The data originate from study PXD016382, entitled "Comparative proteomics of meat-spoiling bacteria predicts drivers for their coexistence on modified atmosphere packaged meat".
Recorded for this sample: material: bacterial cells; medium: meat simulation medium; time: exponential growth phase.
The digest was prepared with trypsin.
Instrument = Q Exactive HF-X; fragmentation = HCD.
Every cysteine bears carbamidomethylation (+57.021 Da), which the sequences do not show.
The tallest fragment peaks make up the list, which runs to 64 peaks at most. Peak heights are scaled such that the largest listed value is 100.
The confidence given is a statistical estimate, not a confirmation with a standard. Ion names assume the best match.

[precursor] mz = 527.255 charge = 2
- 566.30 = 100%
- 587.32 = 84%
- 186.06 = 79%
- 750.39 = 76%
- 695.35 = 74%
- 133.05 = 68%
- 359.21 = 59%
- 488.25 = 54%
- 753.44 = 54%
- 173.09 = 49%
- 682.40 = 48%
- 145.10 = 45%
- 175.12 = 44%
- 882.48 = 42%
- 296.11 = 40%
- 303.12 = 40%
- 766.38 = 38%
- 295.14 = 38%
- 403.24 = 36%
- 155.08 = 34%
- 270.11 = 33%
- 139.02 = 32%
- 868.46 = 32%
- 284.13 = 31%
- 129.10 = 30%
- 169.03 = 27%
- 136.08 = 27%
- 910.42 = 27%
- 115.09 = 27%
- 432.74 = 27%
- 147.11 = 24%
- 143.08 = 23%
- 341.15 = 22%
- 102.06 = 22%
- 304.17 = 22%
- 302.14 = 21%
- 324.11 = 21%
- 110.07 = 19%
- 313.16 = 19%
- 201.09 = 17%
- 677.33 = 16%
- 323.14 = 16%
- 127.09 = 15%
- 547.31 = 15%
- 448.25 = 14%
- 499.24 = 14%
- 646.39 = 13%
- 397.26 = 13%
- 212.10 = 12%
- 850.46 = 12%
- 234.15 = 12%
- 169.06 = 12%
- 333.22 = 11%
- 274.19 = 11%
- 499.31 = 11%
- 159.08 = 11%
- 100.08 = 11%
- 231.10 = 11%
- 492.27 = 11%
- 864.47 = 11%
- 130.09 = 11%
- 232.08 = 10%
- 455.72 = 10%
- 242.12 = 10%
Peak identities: y1 175.12, y2 304.17, y3 403.24, y4 566.30, y5 695.35, y6 766.38, y5-18 677.33, b2-18 169.06, b3-18 270.11, b4-18 341.15, a1 102.06, a2 159.08, int(TAE-18) 284.13, int(TAE) 302.14, imm(Y) 136.08
First choice: EGTAEYVER [0.99]
PTMs: none
Elemental formula: C44H68N12O18
Calculated monoisotopic mass: 1052.4775 Da
Explained intensity: 27%
Bond coverage: 6 of 8
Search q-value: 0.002
Source protein: beta-N-acetylhexosaminidase (CNY62_00435, A0A1D2LK72)
Residues: 214-222